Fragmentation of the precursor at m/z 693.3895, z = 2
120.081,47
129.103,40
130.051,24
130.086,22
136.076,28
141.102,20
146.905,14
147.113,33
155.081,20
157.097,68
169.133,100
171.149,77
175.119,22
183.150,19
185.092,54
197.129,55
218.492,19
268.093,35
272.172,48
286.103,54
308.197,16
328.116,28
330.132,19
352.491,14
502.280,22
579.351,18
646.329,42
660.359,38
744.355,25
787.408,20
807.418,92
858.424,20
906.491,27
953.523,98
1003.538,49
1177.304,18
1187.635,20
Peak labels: y1 +K (147.11), y6 (660.36), y7 +F (807.42), y8 +V (906.49), y9 +P (1003.54), y9 2+ (502.28), y11 +PS (1187.64), b6 (579.35), y1-H2O (129.10), y1-NH3 (130.09), a2 (171.15), int. AEE (330.13), imm F (120.08)
Proposed peptide: VVPSPVFAEEAIK (very high, 99%)
PTMs: none
Molecular formula: C65H104N14O19
Monoisotopic mass: 1384.7602 Da
Precursor mass error: +3.1 ppm
Explained intensity: 37%
Cleavages seen: 6 of 12
Measured neutral mass: 1384.764 Da
Order taken from the database: P3-S4, A8-I12

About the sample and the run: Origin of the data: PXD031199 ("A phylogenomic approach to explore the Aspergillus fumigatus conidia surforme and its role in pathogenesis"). Conditions of this sample: material: conidial surface peptides (trypsin shaving); medium: potato dextrose agar. The peptides come from proteins digested with trypsin. Measurements were performed with Q Exactive HF as the instrument.